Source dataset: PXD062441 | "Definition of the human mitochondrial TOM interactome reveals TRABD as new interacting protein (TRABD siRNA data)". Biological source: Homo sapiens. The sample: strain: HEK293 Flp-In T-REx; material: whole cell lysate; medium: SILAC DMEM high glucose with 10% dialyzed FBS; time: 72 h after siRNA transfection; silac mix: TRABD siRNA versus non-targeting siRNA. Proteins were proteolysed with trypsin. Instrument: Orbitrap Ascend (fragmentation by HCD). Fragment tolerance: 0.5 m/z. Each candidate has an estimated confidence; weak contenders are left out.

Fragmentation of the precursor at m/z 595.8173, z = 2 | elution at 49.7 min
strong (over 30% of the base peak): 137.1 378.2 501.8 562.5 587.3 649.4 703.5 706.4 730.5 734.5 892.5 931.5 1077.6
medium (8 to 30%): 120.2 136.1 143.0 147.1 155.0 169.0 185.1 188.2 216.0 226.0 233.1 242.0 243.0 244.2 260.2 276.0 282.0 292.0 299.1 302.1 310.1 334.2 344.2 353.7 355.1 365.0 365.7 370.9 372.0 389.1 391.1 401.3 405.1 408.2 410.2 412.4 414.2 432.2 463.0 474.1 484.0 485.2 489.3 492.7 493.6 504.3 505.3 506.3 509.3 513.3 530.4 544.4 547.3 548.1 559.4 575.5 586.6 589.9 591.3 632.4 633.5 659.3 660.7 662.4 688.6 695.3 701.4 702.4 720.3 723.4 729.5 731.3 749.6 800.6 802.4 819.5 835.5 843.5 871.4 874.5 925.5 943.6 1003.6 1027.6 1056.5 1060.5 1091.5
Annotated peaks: 155.0: y1 | 302.1: y2 | 401.3: y3 | 530.4: y4 | 587.3: y5 | 734.5: y6 | 835.5: y7 | 892.5: y8 | 1077.6: y10 | 137.1: y1-18 | 513.3: y4-17 | 874.5: y8-18 | 1003.6: y9-17 | 871.4: b9-18 | 120.2: F immonium
Peptide call: IGQGTFGEVFK(+8.01)
Confidence: very strong, 99%
PTMs: a heavy SILAC label on K11 | Formula: C49[13C]6H83N11[15N]2O16 | Mass error: -1.9 ppm | Bond coverage: 9 of 10 | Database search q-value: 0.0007 | Measured neutral mass: 1189.620 Da